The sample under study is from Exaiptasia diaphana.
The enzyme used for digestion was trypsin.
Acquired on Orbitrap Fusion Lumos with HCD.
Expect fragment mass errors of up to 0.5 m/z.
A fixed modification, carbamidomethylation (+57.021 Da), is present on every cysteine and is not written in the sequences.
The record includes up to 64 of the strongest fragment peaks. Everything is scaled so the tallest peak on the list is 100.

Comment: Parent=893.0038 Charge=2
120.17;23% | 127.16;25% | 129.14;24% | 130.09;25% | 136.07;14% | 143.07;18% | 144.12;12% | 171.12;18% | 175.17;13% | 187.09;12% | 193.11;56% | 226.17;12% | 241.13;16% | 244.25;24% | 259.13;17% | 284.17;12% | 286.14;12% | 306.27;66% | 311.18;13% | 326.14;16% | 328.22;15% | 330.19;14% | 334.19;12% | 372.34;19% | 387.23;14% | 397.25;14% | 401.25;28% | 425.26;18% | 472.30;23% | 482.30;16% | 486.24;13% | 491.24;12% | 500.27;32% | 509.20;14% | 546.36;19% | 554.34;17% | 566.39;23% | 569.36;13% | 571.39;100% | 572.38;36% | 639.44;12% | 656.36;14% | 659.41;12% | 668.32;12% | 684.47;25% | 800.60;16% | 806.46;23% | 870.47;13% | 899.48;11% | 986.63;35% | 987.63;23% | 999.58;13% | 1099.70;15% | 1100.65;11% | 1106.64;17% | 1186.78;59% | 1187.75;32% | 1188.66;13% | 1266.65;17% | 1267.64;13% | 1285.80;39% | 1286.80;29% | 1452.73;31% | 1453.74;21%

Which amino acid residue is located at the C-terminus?
That is lysine (K).

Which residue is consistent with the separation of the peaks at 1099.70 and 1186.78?
It works out to 87.08, which fits serine (S) (residue mass 87.03).

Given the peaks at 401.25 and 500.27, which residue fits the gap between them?
The gap equals 99.02 and corresponds to valine (V), which has a residue mass of 99.07.

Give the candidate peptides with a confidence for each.
* GLDDVVSISVLDSIKPK (prob. 99%)

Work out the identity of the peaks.
a6 571.39; y11 1186.78; y12 1285.80; y9 986.63; y11 iso1 1187.75; b5 500.27; y12 iso1 1286.80; b4 401.25; y1-NH3 130.09; y1-H2O 129.14; y2 244.25; a5 472.30; y9 iso1 987.63; y3 372.34; b2 171.12; a2 143.07; y7 800.60; b5-H2O 482.30; y10 1099.70; b3 286.14; y2-H2O 226.17; b7-H2O 668.32; y8 899.48; y10 iso1 1100.65

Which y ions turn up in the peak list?
y2, y3, y7, y8, y9, y10, y11 and y12.

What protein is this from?
GST C-terminal domain-containing protein (A0A913Y6X6), residues 46 to 62 (other genes whose proteins hold it: 1).

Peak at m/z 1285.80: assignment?
For m/z 1285.80, the assignment is y12: the last 12 residues (VSISVLDSIKPK), charge 1+.